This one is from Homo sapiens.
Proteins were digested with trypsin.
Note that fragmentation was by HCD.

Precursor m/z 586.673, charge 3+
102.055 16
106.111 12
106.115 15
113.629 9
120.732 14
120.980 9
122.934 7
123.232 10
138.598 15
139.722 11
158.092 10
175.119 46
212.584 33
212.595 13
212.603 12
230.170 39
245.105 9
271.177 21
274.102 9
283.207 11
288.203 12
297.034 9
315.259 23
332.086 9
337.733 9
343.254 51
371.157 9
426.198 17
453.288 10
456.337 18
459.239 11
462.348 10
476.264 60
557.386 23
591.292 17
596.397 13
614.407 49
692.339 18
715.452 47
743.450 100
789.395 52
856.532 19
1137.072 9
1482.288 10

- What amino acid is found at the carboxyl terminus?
  Arginine (R)

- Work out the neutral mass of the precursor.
  1756.997 Da, found by subtracting 1.00728 from the m/z and multiplying the difference by 3.

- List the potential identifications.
  [TMT6plex]-LLTGELLPTDGMIR, very strong, 99%

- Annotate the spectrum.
  175.119 [y1]; 288.203 [y2]; 476.264 [y4]; 591.292 [y5]; 692.339 [y6]; 789.395 [y7]; 343.254 [b1]; 456.337 [b2]; 557.386 [b3]; 614.407 [b4]; 743.450 [b5]; 856.532 [b6]; 158.092 [y1-NH3]; 271.177 [y2-NH3]; 459.239 [y4-NH3]; 596.397 [b4-H2O]; 315.259 [a1]; 715.452 [a5]; 274.102 [int. TDG]; 371.157 [int. PTDG]; 102.055 [E immonium]; 230.170 [tag ion]

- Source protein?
  ATP-binding cassette sub-family F member 2 (ABCF2, Q9UG63), residues 442 to 455.

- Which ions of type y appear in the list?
  y1, y2, y4, y5, y6 and y7.

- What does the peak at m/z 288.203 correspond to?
  At m/z 288.203 the ion is y2, which denotes the last 2 residues (IR), charge 1+.